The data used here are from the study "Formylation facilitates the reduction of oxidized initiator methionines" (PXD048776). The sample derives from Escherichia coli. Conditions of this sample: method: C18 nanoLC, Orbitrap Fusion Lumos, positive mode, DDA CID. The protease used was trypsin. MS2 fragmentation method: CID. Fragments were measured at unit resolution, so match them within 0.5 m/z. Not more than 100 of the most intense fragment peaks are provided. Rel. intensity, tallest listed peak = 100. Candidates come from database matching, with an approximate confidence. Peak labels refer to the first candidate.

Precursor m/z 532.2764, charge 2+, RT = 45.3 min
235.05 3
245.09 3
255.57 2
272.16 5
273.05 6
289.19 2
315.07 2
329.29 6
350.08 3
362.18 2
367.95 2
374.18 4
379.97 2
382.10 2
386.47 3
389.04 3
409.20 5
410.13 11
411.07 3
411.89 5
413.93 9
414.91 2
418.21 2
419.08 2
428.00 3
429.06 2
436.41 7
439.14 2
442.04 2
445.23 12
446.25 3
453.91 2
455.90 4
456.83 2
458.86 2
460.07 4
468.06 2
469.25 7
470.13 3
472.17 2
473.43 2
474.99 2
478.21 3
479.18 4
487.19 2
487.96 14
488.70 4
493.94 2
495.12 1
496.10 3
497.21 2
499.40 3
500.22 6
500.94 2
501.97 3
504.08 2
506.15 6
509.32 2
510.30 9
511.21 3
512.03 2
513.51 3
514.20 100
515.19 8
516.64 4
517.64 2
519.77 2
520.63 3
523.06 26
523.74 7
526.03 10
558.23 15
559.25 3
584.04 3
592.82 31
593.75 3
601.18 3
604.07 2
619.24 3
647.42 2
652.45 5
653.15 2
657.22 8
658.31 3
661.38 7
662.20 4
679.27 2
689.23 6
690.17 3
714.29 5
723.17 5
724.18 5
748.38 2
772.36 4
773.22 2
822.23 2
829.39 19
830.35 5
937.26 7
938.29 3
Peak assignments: b2 at 235.05; b3 at 350.08; y3 at 374.18; b4-H2O at 389.04; y4 at 445.23; y4 iso1 at 446.25; b5-H2O at 487.96; b5 at 506.15; p-H2O 2+ at 523.06; y5 at 558.23; y5 iso1 at 559.25; b6-H2O at 601.18; b6 at 619.24; y6 at 657.22; y6 iso1 at 658.31; y7 at 714.29; y8 at 829.39; y8 iso1 at 830.35
Possible sequences:
1. SM[Oxidation]DGVIANLK - 99%
Elemental formula: C44H78N12O16S
Calculated mass: 1062.5379 Da
Explained intensity: 25%
Bonds covered: 6 of 9
Protein's organism: Escherichia coli
Measured neutral mass: 1062.538 Da
Stretches of unproven order: S1-M2, N8-K10